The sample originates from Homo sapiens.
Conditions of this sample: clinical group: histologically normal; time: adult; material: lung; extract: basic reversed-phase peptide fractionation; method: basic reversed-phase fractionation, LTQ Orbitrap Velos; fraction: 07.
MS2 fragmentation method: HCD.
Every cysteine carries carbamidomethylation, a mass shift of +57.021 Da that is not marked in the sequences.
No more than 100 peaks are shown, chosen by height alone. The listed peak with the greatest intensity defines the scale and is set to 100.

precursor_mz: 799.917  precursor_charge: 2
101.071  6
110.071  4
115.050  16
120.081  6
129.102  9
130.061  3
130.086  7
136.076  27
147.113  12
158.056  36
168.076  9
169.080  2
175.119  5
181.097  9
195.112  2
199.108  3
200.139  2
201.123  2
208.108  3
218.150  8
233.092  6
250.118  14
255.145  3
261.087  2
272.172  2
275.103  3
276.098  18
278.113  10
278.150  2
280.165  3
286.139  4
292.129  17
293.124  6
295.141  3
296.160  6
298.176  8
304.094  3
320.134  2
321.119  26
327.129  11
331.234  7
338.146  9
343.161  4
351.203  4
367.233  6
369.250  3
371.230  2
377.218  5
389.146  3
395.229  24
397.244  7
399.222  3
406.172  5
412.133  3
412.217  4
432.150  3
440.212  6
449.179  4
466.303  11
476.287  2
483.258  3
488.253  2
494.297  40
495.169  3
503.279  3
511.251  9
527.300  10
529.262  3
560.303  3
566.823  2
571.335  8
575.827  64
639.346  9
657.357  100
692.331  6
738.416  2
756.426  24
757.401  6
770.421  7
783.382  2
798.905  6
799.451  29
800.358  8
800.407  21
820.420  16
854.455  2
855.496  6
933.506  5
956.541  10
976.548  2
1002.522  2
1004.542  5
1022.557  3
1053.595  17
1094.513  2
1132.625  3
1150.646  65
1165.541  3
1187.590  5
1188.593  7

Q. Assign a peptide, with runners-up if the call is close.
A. (+43.01)-NYQPPTVVPGGDLAK, confident, 99%

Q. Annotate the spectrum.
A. 101.071 immonium Q | 115.050 int(GG) | 129.102 y1-H2O | 130.061 a1 | 130.086 y1-NH3 | 136.076 immonium Y | 147.113 y1 | 158.056 b1 | 181.097 int(PT-H2O) | 195.112 int(PP) | 199.108 int(PT) | 200.139 y2-H2O | 201.123 y2-NH3 | 218.150 y2 | 278.150 int(PPT-H2O) | 280.165 int(PTV-H2O) | 286.139 int(GDL) | 292.129 int(YQ) | 293.124 a2 | 296.160 int(PPT) | 298.176 int(PTV) | 304.094 b2-NH3 | 321.119 b2 | 327.129 int(PGGD) | 331.234 y3 | 343.161 int(GGDL) | 395.229 int(PPTV) | 397.244 int(PTVV) | 432.150 b3-NH3 | 440.212 int(PGGDL) | 449.179 b3 | 494.297 int(PPTVV) | 503.279 y5 | 511.251 int(PGGDLA) | 527.300 y11++ | 560.303 y6 | 566.823 y12-H2O++ | 575.827 y12++ | 639.346 y7-H2O | 657.357 y7 | 738.416 y8-H2O | 756.426 y8 | 855.496 y9 | 956.541 y10 | 1053.595 y11 | 1132.625 y12-H2O | 1150.646 y12

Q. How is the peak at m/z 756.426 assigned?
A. That's y8 at m/z 756.426, in other words the last 8 residues (VPGGDLAK), charge 1+.

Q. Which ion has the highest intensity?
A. It is y7 at m/z 657.357: the last 7 residues (PGGDLAK), charge 1+.

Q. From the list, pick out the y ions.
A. y1, y2, y3, y5, y6, y7, y8, y9, y10, y11 and y12.

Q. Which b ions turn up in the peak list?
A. b1, b2 and b3.